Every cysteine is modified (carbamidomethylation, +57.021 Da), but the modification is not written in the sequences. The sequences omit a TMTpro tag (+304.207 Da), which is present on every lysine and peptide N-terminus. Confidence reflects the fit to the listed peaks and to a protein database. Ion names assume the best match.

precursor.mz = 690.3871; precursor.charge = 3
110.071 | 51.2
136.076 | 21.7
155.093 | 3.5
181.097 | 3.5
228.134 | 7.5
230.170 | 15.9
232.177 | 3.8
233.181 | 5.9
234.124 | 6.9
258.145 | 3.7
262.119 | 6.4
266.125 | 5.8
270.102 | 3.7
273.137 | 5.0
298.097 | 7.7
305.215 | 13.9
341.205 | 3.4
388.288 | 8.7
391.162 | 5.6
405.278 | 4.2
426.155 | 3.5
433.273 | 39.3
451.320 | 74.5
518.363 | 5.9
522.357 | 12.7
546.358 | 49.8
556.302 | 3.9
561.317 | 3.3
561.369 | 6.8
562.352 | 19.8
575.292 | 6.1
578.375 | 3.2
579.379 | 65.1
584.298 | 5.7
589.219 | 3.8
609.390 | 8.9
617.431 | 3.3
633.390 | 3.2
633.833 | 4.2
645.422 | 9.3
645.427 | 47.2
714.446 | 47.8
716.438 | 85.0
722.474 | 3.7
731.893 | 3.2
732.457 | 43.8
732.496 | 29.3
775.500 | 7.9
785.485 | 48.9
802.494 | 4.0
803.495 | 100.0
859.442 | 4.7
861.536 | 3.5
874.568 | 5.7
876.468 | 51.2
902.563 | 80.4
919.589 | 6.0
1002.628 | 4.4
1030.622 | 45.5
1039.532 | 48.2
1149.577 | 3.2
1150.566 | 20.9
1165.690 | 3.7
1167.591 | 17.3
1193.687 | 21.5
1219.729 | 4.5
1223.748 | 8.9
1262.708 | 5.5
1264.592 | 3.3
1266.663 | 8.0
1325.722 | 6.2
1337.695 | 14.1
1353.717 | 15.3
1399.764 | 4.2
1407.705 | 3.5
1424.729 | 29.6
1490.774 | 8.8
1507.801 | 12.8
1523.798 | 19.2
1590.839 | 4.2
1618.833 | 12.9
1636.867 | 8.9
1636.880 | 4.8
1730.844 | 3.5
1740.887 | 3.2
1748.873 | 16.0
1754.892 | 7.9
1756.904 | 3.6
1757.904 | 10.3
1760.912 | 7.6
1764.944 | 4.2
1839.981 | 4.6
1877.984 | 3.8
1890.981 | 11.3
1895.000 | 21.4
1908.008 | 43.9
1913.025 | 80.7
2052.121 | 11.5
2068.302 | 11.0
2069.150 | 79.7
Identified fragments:
110.071: imm H
136.076: imm Y
228.134: int VQ
258.145: int VSA
266.125: int HQ
270.102: int CH-CO
298.097: int CH
305.215: intact tag
405.278: a1
426.155: int CHQ
433.273: b1
451.320: y1
518.363: a2
546.358: b2
561.369: y2-H2O
562.352: y2-NH3
579.379: y2
584.298: y6 2+
589.219: int QYCH
617.431: a3
633.833: y7 2+
645.427: b3
714.446: b4-H2O
716.438: y3
732.457: b4
775.500: a5
785.485: b5-H2O
803.495: b5
859.442: y4-NH3
874.568: a6
876.468: y4
902.563: b6
1002.628: a7
1030.622: b7
1039.532: y5
1150.566: y6-NH3
1165.690: a8
1167.591: y6
1193.687: b8
1266.663: y7
1325.722: a9
1337.695: y8
1353.717: b9
1407.705: y9-NH3
1424.729: y9
1490.774: b10
1523.798: y10
1590.839: a11
1618.833: b11
1636.880: y11
2069.150: precursor
Peptide candidates:
1) QIVSAVQYCHQK | 0.99
PTMs: only the fixed ones
Monoisotopic mass: 2068.1385 Da
Precursor mass error: +0.5 ppm
Bonds covered: 11 of 11
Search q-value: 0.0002
Order not fixed by the main ion series: none

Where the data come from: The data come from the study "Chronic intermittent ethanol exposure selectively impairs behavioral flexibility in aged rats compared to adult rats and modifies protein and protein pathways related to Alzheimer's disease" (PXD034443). The material is from Rattus norvegicus. Recorded for this sample: material: hippocampus; time: young adult (8 weeks old at start); tmt mix: ethanol gavage and water gavage rats; fraction: 11. Peptides were produced with trypsin as the protease. Spectra were acquired on Q Exactive HF.